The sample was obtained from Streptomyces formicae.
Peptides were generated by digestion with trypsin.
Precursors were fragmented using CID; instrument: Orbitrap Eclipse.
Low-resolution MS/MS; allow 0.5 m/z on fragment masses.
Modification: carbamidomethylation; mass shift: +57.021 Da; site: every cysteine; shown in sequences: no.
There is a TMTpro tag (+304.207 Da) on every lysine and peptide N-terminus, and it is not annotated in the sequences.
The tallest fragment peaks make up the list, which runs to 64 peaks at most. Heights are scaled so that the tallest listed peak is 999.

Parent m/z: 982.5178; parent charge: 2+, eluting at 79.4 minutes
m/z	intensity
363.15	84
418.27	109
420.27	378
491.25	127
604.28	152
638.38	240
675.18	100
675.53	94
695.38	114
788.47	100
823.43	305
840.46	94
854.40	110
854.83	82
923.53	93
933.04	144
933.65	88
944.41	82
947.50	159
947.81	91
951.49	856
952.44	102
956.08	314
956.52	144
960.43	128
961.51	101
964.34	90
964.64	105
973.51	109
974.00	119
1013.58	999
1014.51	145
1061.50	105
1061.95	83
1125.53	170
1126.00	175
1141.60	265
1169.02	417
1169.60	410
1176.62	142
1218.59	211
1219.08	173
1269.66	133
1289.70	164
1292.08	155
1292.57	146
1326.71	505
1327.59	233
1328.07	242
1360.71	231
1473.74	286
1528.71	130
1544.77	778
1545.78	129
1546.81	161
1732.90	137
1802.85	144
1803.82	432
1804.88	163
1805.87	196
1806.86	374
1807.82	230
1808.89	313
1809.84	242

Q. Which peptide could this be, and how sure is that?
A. DAFGQQPQLASVWGR
Reliability: very high

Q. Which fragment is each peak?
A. y3 at 418.27, y5 at 604.28, y7 at 788.47, y9 at 1013.58, y10 at 1141.60, y11 at 1269.66, y12 at 1326.71, y13 at 1473.74, y14 at 1544.77, b1 at 420.27, b2 at 491.25, b3 at 638.38, b4 at 695.38, b5 at 823.43, b6 at 951.49, b8 at 1176.62, b9 at 1289.70, b10 at 1360.71, b12 at 1546.81, b13 at 1732.90, a6 at 923.53, precursor-H2O(2+) at 973.51, b6 13C at 952.44, y9 13C at 1014.51, y12 13C at 1327.59, y14 13C at 1545.78